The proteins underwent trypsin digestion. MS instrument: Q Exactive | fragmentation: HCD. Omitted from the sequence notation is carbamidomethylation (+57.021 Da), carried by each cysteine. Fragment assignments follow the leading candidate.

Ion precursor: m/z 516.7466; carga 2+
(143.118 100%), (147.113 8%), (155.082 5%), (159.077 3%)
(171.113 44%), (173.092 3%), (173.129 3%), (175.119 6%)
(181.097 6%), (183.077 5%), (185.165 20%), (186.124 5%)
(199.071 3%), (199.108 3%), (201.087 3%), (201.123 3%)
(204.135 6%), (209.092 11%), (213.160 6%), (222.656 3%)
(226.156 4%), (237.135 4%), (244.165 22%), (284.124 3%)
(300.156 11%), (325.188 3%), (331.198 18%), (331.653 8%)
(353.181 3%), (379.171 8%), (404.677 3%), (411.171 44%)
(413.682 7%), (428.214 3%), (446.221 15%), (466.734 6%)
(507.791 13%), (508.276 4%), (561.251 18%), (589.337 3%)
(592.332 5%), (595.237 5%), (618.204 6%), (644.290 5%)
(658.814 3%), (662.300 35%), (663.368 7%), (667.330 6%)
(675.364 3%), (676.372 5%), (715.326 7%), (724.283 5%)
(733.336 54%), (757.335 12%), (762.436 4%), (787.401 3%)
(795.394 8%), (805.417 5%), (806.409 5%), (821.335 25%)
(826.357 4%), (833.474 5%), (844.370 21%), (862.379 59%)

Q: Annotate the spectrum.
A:
m/z 147.11: y1 +K
m/z 244.17: y2 +P
m/z 331.20: y3 +S
m/z 446.22: y4 +D
m/z 561.25: y5 +D
m/z 662.30: y6 +T
m/z 331.65: y6 2+
m/z 733.34: y7 +A
m/z 862.38: y8 +E
m/z 171.11: b2 +GL
m/z 300.16: b3 +E
m/z 226.16: y2-H2O
m/z 428.21: y4-H2O
m/z 644.29: y6-H2O
m/z 715.33: y7-H2O
m/z 844.37: y8-H2O
m/z 353.18: b4-H2O
m/z 143.12: a2
m/z 155.08: internal AT-H2O
m/z 173.09: internal AT
m/z 183.08: internal EA-H2O
m/z 201.09: internal EA

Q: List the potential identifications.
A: GLEATDDSPK
Match probability: 0.99
Other possibilities: -

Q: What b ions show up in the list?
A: b2 and b3.

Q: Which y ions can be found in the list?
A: y1, y2, y3, y4, y5, y6, y7 and y8.